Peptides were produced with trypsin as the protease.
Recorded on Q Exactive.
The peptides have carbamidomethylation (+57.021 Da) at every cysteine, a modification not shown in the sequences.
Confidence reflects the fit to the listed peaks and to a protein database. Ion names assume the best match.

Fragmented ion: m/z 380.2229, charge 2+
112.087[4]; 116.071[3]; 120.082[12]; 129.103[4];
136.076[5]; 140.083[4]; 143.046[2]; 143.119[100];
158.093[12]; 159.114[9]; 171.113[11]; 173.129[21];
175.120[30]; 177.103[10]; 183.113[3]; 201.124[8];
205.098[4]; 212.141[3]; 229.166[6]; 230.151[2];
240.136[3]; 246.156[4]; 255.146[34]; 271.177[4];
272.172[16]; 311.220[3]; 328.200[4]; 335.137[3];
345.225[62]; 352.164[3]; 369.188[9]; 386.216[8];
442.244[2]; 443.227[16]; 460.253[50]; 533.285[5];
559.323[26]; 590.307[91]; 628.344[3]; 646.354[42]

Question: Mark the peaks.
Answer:
m/z 175.120: y1
m/z 460.253: y4
m/z 559.323: y5
m/z 646.354: y6
m/z 201.124: b2
m/z 158.093: y1-NH3
m/z 442.244: y4-H2O
m/z 443.227: y4-NH3
m/z 628.344: y6-H2O
m/z 183.113: b2-H2O
m/z 173.129: a2
m/z 112.087: imm R-NH3

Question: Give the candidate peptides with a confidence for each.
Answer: ISVGIDR
How sure: 0.95

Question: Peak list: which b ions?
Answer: b2.

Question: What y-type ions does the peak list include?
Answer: y1, y4, y5 and y6.

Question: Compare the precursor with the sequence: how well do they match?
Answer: Calculation gives m/z 380.2216, hence an error of +3.4 ppm.

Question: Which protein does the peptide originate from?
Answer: Uncharacterized protein (SAMN04487775_104226, A0A1I3KDT0, Treponema bryantii), residues 77 to 83.